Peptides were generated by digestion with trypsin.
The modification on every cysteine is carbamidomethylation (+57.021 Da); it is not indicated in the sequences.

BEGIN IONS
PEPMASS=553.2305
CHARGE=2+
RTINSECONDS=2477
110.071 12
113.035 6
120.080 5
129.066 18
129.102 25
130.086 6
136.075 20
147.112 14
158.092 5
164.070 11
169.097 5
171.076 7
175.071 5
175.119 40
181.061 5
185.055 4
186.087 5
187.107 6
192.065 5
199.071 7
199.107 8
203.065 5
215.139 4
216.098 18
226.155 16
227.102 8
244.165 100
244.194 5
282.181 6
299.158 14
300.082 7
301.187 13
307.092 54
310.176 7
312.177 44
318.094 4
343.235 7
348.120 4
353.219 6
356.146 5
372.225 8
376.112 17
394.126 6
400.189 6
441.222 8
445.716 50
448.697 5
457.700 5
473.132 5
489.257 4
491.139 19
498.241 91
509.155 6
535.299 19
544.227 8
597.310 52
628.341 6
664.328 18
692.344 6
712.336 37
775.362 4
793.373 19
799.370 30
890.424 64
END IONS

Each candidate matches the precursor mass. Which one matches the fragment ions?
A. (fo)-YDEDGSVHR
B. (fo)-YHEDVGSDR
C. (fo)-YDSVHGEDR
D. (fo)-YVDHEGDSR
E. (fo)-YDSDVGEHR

It is E, (fo)-YDSDVGEHR. Matched b and y ions: 7 for A, 3 for B, 8 for C, 3 for D and 14 for E.

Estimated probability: 0.90
Peak assignments: immonium H 110.071, immonium Y 136.075, y1-NH3 158.092, a1 164.070, int(DS-CO) 175.071, y1 175.119, int(DS-H2O) 185.055, b1 192.065, int(DS) 203.065, y5^2 299.158, int(DSD-H2O) 300.082, b2 307.092, y2 312.177, int(DSD) 318.094, b3-H2O 376.112, b3 394.126, y7^2 400.189, y3 441.222, y8-H2O^2 448.697, y8^2 457.700, b4-H2O 491.139, y4 498.241, b4 509.155, parent-H2O^2 544.227, y5 597.310, y6 712.336, y7 799.370